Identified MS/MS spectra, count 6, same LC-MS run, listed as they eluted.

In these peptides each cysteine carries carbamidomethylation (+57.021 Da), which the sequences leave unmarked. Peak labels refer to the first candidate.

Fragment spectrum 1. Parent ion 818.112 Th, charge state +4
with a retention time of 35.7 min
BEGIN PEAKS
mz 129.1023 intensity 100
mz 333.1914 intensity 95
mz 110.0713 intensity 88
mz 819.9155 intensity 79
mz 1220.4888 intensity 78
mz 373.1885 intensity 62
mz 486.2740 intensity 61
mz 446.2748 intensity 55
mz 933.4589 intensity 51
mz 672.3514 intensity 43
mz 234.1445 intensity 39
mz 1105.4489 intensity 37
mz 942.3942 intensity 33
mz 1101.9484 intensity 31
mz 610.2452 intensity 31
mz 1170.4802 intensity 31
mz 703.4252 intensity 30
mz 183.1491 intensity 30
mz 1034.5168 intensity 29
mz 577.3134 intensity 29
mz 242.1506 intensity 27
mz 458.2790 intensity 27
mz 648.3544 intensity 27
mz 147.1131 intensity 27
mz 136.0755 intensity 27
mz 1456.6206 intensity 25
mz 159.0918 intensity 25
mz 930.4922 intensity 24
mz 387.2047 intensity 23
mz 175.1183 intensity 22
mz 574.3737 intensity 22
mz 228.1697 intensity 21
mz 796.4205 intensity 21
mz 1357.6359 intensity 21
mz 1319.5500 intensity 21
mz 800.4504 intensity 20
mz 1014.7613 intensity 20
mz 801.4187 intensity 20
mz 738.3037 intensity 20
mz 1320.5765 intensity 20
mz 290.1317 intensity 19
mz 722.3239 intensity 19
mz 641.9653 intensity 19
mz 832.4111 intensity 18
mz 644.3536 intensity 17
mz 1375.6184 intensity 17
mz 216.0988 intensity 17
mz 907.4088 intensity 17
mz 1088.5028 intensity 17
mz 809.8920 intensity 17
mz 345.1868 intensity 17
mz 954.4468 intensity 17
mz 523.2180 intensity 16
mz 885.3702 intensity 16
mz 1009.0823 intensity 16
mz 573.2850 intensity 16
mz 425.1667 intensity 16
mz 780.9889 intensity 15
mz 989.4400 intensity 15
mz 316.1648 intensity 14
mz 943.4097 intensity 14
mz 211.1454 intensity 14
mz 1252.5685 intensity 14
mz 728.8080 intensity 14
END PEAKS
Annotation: [(110.0713, "imm. H"), (129.1023, "y1-H2O"), (136.0755, "imm. Y"), (147.1131, "y1"), (159.0918, "imm. W"), (211.1454, "b2-NH3"), (228.1697, "b2"), (234.1445, "y2"), (523.2180, "y4"), (610.2452, "y5"), (722.3239, "b18+++"), (728.8080, "y12++"), (738.3037, "y6"), (885.3702, "y7"), (907.4088, "b15++"), (930.4922, "b8"), (942.3942, "y8"), (1014.7613, "y25+++"), (1101.9484, "y18++"), (1105.4489, "y9"), (1170.4802, "y19++"), (1220.4888, "y10"), (1319.5500, "y11"), (1456.6206, "y12")]
Candidate sequences:
* KVMWNTAVHSEFMHDHVDYGFQSCESK	99%
From protein: Glutathione reductase (GSR, E1BKZ1)

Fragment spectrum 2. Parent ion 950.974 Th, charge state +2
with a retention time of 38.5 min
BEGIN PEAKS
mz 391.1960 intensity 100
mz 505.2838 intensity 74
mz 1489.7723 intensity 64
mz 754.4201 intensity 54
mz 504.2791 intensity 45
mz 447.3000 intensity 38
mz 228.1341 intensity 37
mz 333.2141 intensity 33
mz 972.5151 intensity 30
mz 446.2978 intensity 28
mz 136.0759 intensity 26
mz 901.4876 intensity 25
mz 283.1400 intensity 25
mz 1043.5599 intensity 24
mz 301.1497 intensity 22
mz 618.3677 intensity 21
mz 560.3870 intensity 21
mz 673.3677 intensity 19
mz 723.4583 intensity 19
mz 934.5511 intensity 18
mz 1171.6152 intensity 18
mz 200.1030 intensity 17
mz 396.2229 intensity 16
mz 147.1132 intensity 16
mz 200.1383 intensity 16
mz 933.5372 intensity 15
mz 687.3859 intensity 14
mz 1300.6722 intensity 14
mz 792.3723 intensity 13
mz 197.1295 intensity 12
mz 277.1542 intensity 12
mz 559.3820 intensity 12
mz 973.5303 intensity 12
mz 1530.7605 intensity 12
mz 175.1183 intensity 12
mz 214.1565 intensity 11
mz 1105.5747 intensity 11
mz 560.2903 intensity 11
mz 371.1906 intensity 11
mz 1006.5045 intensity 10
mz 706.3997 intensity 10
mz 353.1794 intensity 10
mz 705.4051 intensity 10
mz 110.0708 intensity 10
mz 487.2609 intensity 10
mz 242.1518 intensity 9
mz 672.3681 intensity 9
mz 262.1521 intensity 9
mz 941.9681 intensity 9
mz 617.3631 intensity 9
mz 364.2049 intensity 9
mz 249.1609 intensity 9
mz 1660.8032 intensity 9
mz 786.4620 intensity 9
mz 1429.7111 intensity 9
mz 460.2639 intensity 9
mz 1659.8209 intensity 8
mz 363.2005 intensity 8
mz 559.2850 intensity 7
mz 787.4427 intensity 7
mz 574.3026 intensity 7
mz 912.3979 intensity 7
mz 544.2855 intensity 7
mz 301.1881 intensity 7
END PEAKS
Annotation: [(175.1183, "y1"), (214.1565, "a2"), (228.1341, "int LGG"), (242.1518, "b2"), (353.1794, "b3-H2O"), (371.1906, "b3"), (396.2229, "int PLGGA"), (487.2609, "y5"), (544.2855, "y6"), (754.4201, "y8"), (901.4876, "y9"), (912.3979, "b8-NH3"), (941.9681, "precursor-H2O++"), (972.5151, "y10"), (1043.5599, "y11"), (1171.6152, "y12"), (1300.6722, "y13"), (1429.7111, "y14"), (1530.7605, "y15"), (1659.8209, "y16")]
Candidate sequences:
* QLETEEQAAFPLGGASPR	99%

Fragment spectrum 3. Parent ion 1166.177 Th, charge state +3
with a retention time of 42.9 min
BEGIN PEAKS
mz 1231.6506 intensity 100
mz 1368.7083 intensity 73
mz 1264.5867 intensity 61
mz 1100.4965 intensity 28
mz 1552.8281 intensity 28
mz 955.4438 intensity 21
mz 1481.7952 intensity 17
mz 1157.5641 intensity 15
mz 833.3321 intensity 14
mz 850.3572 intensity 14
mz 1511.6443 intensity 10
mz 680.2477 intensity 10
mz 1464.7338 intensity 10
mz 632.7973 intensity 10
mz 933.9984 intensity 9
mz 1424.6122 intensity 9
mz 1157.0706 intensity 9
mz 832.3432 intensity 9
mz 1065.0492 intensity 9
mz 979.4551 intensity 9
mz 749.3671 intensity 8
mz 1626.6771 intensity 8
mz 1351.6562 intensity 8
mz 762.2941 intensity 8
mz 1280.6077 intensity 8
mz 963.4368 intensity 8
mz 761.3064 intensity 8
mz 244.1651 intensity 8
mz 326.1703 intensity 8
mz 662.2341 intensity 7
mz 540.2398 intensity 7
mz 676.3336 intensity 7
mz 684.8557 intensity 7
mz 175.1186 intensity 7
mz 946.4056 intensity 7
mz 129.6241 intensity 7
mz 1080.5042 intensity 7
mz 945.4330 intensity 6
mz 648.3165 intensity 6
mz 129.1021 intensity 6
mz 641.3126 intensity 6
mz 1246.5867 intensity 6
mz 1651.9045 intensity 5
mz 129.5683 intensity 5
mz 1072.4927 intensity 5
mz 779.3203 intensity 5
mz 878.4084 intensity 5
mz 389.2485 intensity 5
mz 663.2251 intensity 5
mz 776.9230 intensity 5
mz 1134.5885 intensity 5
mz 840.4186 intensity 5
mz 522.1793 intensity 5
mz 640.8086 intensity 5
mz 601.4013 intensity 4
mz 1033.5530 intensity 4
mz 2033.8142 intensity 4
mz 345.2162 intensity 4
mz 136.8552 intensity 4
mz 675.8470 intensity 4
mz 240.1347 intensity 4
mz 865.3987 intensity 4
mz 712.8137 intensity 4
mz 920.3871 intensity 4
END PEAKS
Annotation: [(129.1021, "y1-H2O"), (244.1651, "y2"), (326.1703, "int DPI"), (345.2162, "y3"), (540.2398, "int PAGAQD"), (632.7973, "y12++"), (640.8086, "b13++"), (641.3126, "b13++ isotope"), (648.3165, "y6"), (676.3336, "b14++"), (712.8137, "y13++"), (749.3671, "y7"), (840.4186, "b9"), (878.4084, "y8"), (955.4438, "b10"), (979.4551, "y9"), (1080.5042, "y10"), (1246.5867, "y12-H2O"), (1264.5867, "y12"), (1280.6077, "b13"), (1351.6562, "b14"), (1424.6122, "y13"), (1464.7338, "b15"), (1511.6443, "y14"), (1626.6771, "y15")]
Candidate sequences:
* ASEKPAGAQDPIDALSGDFDSCPSTTETSTDTPK	90%

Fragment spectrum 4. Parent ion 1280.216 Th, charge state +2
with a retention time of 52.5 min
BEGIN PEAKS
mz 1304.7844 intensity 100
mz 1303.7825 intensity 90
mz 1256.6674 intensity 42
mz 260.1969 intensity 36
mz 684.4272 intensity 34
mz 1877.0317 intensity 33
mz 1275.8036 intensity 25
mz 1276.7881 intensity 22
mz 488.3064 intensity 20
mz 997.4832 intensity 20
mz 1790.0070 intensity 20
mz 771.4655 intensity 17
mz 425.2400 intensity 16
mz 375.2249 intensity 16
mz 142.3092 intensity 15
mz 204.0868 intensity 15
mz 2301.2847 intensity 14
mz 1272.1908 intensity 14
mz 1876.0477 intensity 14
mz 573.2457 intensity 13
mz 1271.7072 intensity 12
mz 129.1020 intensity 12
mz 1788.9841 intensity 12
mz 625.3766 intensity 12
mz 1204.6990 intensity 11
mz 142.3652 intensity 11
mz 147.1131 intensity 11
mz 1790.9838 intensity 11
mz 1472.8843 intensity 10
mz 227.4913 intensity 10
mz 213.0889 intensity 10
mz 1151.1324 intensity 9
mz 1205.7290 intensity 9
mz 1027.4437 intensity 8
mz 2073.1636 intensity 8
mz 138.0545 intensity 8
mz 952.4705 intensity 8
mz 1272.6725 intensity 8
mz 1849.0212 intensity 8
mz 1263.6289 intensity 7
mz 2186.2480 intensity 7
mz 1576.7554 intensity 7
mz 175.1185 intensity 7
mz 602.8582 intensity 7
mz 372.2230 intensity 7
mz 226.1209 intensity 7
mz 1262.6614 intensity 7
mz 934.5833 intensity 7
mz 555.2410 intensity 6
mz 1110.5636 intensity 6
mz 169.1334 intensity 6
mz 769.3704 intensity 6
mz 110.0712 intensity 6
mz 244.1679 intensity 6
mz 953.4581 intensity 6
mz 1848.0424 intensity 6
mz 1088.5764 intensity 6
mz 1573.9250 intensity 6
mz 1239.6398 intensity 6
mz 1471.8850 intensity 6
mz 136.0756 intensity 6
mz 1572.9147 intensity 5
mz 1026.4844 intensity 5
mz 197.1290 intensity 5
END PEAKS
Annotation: [(129.1020, "a2"), (147.1131, "y1"), (169.1334, "int VP-CO"), (197.1290, "int VP"), (260.1969, "y2"), (375.2249, "y3"), (425.2400, "int PVLD"), (488.3064, "y4"), (602.8582, "b13++"), (625.3766, "b7"), (684.4272, "y6"), (771.4655, "y7"), (934.5833, "b10"), (1088.5764, "y10"), (1204.6990, "b13"), (1239.6398, "y12-NH3"), (1256.6674, "y12"), (1271.7072, "precursor-NH3++"), (1303.7825, "b14"), (1304.7844, "b14 isotope"), (1471.8850, "b16"), (1472.8843, "b16 isotope"), (1572.9147, "b17"), (1573.9250, "b17 isotope"), (1788.9841, "b19"), (1876.0477, "b20"), (2073.1636, "y20-H2O"), (2186.2480, "y21-H2O")]
Candidate sequences:
* GVAGALRPLVQAAVPATSESPVLDLK	90%
From protein: Cytochrome b-c1 complex subunit Rieske, mitochondrial (UQCRFS1, P13272)

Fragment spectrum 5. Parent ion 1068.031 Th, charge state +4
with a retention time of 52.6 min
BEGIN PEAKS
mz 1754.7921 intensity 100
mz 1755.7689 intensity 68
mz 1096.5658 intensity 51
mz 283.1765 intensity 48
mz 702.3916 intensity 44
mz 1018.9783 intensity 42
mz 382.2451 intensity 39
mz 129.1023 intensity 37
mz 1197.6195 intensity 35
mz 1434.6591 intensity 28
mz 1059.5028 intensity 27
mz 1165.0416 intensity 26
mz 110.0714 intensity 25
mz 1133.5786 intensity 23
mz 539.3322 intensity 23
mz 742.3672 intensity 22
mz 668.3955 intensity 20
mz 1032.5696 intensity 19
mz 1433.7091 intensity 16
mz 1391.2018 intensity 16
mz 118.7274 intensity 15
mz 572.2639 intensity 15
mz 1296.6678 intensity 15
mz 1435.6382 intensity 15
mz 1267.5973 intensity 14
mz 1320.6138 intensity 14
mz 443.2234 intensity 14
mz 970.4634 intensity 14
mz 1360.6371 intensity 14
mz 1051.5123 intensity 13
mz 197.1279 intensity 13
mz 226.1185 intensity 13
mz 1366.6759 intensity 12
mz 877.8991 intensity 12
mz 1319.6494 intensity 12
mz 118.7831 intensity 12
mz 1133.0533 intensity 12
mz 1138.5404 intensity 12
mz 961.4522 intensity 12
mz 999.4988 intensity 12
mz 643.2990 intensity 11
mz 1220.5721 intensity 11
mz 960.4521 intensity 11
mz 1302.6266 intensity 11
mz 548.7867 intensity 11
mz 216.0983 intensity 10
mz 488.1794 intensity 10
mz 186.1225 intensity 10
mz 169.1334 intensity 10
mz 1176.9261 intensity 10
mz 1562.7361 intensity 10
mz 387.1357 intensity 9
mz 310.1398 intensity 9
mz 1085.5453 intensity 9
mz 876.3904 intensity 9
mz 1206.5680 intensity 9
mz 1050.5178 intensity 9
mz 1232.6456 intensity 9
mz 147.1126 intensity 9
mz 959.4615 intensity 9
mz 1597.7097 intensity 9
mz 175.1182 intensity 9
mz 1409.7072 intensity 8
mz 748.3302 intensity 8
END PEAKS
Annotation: [(110.0714, "imm. H"), (129.1023, "y1-H2O"), (147.1126, "y1"), (283.1765, "int KPG"), (310.1398, "int PPD"), (443.2234, "b4"), (548.7867, "y10++"), (572.2639, "b5"), (643.2990, "b6"), (668.3955, "y6"), (742.3672, "b7"), (877.8991, "b16-NH3++"), (999.4988, "y9"), (1032.5696, "y10-CH4SO"), (1050.5178, "b19++"), (1085.5453, "y19++"), (1096.5658, "y10"), (1197.6195, "y11"), (1296.6678, "y12"), (1360.6371, "b12"), (1391.2018, "y25++"), (1409.7072, "b25-H2O++"), (1754.7921, "b16-NH3")]
Candidate sequences:
* ADKQEAVFENLDKPGETQVISYEMLHVTPPM[Oxidation]SPPDVLK	90%

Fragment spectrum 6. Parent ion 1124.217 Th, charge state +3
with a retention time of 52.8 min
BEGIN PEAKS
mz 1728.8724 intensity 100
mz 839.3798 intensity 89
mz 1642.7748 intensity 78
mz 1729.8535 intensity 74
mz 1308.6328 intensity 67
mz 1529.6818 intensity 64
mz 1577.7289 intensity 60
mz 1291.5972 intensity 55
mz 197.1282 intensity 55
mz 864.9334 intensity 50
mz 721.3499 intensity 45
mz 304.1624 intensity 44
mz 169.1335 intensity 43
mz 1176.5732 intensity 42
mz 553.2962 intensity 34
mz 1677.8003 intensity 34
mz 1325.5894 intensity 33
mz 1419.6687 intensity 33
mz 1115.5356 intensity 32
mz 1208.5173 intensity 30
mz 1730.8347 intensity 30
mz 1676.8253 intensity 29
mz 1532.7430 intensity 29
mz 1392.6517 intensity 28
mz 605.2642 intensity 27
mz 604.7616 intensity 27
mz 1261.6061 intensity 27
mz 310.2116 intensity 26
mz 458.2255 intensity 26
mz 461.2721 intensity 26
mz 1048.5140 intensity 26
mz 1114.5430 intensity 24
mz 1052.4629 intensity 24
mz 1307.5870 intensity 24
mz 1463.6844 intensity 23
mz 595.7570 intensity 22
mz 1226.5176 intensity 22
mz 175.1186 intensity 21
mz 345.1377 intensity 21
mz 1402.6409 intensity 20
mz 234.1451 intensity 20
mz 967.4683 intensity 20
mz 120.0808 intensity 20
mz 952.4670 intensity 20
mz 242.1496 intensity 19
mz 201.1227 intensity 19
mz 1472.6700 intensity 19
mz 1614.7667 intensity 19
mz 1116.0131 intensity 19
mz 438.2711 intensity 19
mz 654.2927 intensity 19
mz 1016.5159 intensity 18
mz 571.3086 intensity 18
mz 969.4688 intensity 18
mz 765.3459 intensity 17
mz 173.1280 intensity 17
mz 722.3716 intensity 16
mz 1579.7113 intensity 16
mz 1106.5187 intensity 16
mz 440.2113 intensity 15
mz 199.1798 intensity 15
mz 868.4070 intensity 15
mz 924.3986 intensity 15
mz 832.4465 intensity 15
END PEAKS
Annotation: [(120.0808, "imm. F"), (169.1335, "int PV-CO"), (173.1280, "a2"), (197.1282, "int PV"), (201.1227, "b2"), (234.1451, "y2"), (242.1496, "int LQ"), (304.1624, "int VFG"), (310.2116, "int IPV"), (345.1377, "int EQS"), (438.2711, "int PVLQ"), (461.2721, "y4"), (553.2962, "int PVLQD"), (604.7616, "b12-H2O++"), (605.2642, "b12-H2O++ isotope"), (654.2927, "b13-H2O++"), (765.3459, "b15++"), (832.4465, "y7"), (864.9334, "y16++"), (924.3986, "b9"), (1048.5140, "y9"), (1052.4629, "b10"), (1176.5732, "y11"), (1208.5173, "b12-H2O"), (1226.5176, "b12"), (1291.5972, "y12"), (1307.5870, "b13-H2O"), (1325.5894, "b13"), (1402.6409, "y13-NH3"), (1419.6687, "y13"), (1472.6700, "b14"), (1529.6818, "b15"), (1532.7430, "y14"), (1614.7667, "y15-NH3"), (1642.7748, "b16"), (1728.8724, "y16")]
Candidate sequences:
* TVIGDHGDEQSSVFGIPVLQDGASEEEINLSK	99%
From protein: Carboxylic ester hydrolase (BREH1, F6RL89)

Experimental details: Material from Bos taurus was analysed. Experimental condition: strain: Holstein; material: rumen epithelium. The digesting enzyme was trypsin. Instrument = Q Exactive HF; fragmentation = HCD.